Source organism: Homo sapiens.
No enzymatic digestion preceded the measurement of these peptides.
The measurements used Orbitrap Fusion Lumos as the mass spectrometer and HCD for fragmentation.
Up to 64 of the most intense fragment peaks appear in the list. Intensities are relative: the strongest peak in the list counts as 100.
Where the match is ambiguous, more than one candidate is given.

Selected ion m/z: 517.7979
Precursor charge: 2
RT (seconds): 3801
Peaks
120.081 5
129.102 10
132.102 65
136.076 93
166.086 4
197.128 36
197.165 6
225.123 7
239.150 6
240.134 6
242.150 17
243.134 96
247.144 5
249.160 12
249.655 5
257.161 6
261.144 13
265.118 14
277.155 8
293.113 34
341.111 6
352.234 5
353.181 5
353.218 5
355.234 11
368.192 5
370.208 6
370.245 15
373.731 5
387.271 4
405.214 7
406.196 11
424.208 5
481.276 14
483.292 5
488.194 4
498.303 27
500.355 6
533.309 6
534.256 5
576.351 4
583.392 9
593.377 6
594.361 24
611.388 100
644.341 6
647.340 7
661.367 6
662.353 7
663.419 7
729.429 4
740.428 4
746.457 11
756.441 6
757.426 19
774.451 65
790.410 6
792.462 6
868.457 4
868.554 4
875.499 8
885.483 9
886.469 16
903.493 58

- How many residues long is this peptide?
  Length: 8 residues.

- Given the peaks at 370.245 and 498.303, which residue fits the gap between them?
  The spacing of 128.058 matches glutamine (Q), whose residue mass is 128.059.

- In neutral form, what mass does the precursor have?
  1033.581 Da, the result of (m/z minus 1.00728) times 2.

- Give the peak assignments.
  {"y1 +I": 132.102, "y2 +E": 261.144, "y3 +Y": 424.208, "b2 +KQ": 257.161, "b3 +L": 370.245, "b4 +Q": 498.303, "b4++": 249.655, "b5 +L": 611.388, "b6 +Y": 774.451, "b7 +E": 903.493, "y2-H2O": 243.134, "y3-H2O": 406.196, "y5-H2O": 647.340, "b2-H2O": 239.150, "b2-NH3": 240.134, "b3-H2O": 352.234, "b3-NH3": 353.218, "b4-NH3": 481.276, "b5-H2O": 593.377, "b5-NH3": 594.361, "b6-H2O": 756.441, "b6-NH3": 757.426, "b7-H2O": 885.483, "b7-NH3": 886.469, "a5": 583.392, "a6": 746.457, "a7": 875.499, "QL internal": 242.150, "LY-CO internal": 249.160, "YE-CO internal": 265.118, "LY internal": 277.155, "YE internal": 293.113, "LQL internal": 355.234, "QLQ internal": 370.208, "QLY internal": 405.214, "QLQL internal": 483.292, "QLYE internal": 534.256, "immonium Y": 136.076}

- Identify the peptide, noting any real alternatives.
  KQLQLYEI
Estimated probability: 99%

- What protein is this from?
  Tyrosine-protein phosphatase non-receptor type 12 (PTPN12, Q05209), residues 296 to 303.

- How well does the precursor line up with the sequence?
  Theory gives m/z 517.7977; the error is then +0.4 ppm.

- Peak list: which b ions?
  b2, b3, b4, b5, b6 and b7.